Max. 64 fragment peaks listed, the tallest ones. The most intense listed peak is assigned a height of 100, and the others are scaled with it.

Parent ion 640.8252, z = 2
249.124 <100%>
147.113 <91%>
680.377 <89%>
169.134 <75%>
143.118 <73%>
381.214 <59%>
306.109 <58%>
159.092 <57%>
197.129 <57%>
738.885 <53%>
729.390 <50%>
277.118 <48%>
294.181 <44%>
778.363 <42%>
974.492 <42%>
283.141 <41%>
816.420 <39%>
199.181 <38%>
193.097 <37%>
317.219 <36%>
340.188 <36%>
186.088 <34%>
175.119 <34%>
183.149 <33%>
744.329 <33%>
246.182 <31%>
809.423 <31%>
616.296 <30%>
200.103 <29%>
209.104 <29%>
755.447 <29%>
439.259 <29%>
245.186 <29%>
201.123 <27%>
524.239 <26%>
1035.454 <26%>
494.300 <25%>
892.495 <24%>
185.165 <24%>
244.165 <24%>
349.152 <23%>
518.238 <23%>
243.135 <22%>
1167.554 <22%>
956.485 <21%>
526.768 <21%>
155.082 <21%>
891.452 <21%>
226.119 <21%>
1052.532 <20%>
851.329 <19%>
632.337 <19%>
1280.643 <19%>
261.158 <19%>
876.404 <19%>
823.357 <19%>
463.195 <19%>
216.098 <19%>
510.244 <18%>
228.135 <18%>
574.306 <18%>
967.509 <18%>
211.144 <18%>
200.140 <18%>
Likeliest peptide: LDC[+57.0215]HTSHIAVK (confident, 99%)
PTMs: carbamidomethylation on C3
Formula: C54H89N17O17S
Theoretical neutral mass: 1279.6343 Da
Precursor error: +1.2 ppm
Backbone bonds with an ion: 7 of 10
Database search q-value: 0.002
Neutral mass: 1279.636 Da
Specificity: one end was not made by the enzyme
Stretches of unproven order: T5-I8
Peak labels:
y1 147.113
a2 201.123
y2 246.182
y3 317.219
b9 2+ 518.238
y9 2+ 526.768
y7 755.447
y8 892.495
y9 1052.532
y10 1167.554
precursor 1280.643

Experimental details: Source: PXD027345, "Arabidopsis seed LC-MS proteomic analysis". Taxonomy: Arabidopsis thaliana. Sample details: strain: Columbia-0; material: germinating seeds; genotype: wild type; extract: total protein, chloroform/methanol precipitation, tryptic digest. The protein sample was treated with trypsin for digestion. For these measurements the instrument was Q Exactive HF and fragmentation was done by HCD.